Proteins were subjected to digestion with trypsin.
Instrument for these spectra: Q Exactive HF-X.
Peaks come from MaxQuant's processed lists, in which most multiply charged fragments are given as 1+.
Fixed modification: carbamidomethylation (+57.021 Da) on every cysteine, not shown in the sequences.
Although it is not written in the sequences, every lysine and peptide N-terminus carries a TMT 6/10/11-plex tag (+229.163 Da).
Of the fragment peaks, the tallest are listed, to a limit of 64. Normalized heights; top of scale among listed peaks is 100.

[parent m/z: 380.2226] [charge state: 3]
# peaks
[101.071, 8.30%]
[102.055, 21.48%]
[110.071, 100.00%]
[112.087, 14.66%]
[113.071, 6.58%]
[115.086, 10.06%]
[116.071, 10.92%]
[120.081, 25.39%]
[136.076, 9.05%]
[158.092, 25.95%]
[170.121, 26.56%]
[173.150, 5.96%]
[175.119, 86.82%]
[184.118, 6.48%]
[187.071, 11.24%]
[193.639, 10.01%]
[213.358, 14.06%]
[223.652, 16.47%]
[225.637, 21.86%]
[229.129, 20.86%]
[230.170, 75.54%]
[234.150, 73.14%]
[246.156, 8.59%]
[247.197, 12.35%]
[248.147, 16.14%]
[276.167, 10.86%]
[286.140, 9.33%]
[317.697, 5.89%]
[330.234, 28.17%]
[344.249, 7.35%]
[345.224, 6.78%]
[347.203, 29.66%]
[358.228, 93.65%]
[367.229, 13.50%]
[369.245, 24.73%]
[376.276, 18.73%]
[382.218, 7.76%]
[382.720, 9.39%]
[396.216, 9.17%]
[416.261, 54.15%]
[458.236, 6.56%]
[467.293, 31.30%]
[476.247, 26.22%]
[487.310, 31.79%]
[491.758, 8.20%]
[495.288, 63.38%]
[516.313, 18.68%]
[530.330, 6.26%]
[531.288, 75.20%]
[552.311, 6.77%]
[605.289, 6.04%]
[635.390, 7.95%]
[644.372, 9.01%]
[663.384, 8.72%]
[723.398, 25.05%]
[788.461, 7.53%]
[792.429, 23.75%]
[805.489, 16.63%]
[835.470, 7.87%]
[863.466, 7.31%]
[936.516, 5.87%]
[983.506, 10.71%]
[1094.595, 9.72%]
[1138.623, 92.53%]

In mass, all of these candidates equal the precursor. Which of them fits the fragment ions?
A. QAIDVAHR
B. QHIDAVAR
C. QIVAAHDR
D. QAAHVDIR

Answer: B (QHIDAVAR).

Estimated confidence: almost certain
Assignments:
y_1 175.12
y_2 246.16
y_3 345.22
y_4 416.26
y_5 531.29
y_6 644.37
b_1 358.23
b_2 495.29
b_2 2+ 248.15
b_4 723.40
y_1-NH3 158.09
y_2-NH3 229.13
y_7-H2O 2+ 382.22
a_1 330.23
a_2 467.29
int. DA 187.07
int. DAV 286.14
immonium Q 101.07
immonium H 110.07
immonium R-NH3 112.09
cleaved tag 230.17